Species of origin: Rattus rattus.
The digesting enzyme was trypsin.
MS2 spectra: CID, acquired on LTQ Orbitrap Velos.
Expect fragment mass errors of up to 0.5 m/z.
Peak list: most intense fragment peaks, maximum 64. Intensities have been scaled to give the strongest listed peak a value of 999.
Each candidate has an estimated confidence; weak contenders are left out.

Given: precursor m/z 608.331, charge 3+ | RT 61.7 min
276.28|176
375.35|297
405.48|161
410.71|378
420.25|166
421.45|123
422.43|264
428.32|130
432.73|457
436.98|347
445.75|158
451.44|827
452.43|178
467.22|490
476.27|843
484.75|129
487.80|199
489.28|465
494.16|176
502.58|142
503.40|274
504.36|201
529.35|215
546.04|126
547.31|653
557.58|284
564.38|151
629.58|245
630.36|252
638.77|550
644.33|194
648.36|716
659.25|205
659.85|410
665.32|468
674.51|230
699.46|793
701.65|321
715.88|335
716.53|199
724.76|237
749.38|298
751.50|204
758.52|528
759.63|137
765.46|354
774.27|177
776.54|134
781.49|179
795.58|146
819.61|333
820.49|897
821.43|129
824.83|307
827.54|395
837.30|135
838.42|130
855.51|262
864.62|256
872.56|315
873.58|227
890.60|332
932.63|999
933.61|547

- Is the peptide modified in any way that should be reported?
  Yes, it bears an iTRAQ 8-plex tag on the N-terminus.

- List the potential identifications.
  [iTRAQ8plex]-SLEDALNQTATVTR (confident, 99%)

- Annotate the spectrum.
  y2 = 276.28, y3 = 375.35, y8^2 = 445.75, y4 = 476.27, y9^2 = 502.58, y5 = 547.31, b9^2 = 638.77, y6 = 648.36, y12^2 = 659.85, b10^2 = 674.51, y13^2 = 716.53, b4 = 749.38, b12-18^2 = 765.46, y7 = 776.54, b5 = 820.49, b5+i = 821.43, b13^2 = 824.83, y8 = 890.60

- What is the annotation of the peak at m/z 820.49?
  m/z 820.49 is due to b5, that is, the first 5 residues (SLEDA), charge 1+.

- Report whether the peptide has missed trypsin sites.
  None were missed.

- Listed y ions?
  y2, y3, y4, y5, y6, y7, y8, y9, y12 and y13.